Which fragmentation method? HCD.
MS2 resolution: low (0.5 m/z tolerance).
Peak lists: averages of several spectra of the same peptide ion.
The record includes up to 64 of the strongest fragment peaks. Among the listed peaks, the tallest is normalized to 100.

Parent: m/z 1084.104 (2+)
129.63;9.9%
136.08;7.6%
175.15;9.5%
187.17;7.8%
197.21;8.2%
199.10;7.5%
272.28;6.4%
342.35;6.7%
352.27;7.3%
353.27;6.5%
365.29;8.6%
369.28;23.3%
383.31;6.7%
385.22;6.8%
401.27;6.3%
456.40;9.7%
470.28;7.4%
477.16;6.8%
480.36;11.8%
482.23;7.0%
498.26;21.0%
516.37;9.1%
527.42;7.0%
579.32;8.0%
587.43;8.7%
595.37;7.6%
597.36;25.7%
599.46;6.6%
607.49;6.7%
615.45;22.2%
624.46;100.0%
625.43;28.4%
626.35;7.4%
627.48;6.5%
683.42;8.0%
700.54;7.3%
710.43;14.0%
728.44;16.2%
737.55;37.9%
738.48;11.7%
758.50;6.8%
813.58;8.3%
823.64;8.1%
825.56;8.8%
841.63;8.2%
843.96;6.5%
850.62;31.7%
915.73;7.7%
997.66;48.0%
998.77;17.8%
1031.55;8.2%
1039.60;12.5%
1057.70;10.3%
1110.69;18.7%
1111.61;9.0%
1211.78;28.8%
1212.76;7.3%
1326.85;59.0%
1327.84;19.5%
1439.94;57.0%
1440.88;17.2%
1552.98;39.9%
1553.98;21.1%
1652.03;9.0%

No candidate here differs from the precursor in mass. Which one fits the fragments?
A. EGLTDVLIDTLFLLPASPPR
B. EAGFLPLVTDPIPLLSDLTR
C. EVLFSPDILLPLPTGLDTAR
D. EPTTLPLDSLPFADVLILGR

Best fit: A

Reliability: 99%
Labelled peaks: 624.46 -> y(6), 1326.85 -> y(12), 1439.94 -> y(13), 997.66 -> y(9), 1552.98 -> y(14), 737.55 -> y(7), 850.62 -> y(8), 1211.78 -> y(11), 625.43 -> y(6) iso1, 597.36 -> b(6)-H2O, 369.28 -> y(3), 615.45 -> b(6), 1553.98 -> y(14) iso1, 498.26 -> b(5)-H2O, 1327.84 -> y(12) iso1, 1110.69 -> y(10), 998.77 -> y(9) iso1, 1440.88 -> y(13) iso1, 728.44 -> b(7), 710.43 -> b(7)-H2O, 1039.60 -> b(10)-H2O, 738.48 -> y(7) iso1, 1057.70 -> b(10), 456.40 -> y(4), 175.15 -> y(1), 516.37 -> b(5), 1652.03 -> y(15), 1111.61 -> y(10) iso1, 587.43 -> a(6), 813.58 -> a(8), 841.63 -> b(8), 823.64 -> b(8)-H2O, 187.17 -> b(2), 352.27 -> y(3)-NH3, 1212.76 -> y(11) iso1, 700.54 -> a(7), 527.42 -> y(5), 383.31 -> b(4)-H2O, 607.49 -> y(6)-NH3, 401.27 -> b(4)